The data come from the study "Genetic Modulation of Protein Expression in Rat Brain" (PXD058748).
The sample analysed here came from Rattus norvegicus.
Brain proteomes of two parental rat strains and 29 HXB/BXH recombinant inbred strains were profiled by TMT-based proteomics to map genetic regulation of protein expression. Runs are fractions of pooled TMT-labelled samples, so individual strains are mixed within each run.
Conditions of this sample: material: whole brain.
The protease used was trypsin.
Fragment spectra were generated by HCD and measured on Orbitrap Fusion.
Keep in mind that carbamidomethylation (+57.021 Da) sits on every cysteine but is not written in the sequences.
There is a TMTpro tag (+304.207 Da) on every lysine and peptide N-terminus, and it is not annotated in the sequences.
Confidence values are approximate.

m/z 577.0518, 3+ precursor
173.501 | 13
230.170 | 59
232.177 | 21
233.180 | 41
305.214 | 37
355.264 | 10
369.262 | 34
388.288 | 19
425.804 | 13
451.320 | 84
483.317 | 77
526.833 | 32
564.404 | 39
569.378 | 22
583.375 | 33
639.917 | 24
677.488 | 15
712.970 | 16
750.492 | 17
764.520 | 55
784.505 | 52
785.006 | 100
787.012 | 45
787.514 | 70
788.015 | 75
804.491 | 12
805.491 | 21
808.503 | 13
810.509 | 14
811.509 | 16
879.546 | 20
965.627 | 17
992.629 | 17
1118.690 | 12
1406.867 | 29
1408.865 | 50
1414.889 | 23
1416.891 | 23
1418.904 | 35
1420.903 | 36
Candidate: KIDSLLK
Conf.: 40%
Close rivals: KLDSLLK - 35%; KLDSLIK - 20%
Leucine and isoleucine cannot be told apart here.
Fragment assignments (first sequence): cleaved tag (305.214) | b1 2+ (369.262) | b2 2+ (425.804) | y1 (451.320) | b3 2+ (483.317) | b4 2+ (526.833) | y2 (564.404) | b5 2+ (583.375) | b6 2+ (639.917) | y3 (677.488) | y4 (764.520) | y5 (879.546) | b3 (965.627) | y6 (992.629)